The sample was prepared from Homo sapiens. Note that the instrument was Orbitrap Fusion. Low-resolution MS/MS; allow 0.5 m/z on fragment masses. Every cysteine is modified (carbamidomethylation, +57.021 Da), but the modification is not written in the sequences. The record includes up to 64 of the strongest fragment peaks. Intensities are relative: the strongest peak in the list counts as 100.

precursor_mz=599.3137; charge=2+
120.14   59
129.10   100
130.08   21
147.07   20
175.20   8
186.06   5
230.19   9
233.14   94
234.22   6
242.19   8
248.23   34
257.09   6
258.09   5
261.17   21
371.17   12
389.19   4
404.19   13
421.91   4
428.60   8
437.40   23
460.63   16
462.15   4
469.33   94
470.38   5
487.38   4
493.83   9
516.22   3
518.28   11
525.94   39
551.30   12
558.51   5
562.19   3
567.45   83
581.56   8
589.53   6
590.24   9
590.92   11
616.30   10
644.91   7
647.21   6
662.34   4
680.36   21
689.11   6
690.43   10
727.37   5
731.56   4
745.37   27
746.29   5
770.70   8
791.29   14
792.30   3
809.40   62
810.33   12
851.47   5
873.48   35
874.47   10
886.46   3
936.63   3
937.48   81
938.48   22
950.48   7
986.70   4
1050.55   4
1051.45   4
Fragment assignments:
147.07 → y1 +K
257.09 → b2 +KQ
404.19 → b3 +M[Oxidation]
129.10 → y1-H2O
242.19 → y2-H2O
516.22 → b4-NH3
590.24 → precursor-H2O++
Peptide matches:
1. KQM[Oxidation]ELEYLK: very low
2. KQM[Oxidation]ELYELK: very low
These differ by one swap of neighbours.
Precursor neutral mass: 1196.613 Da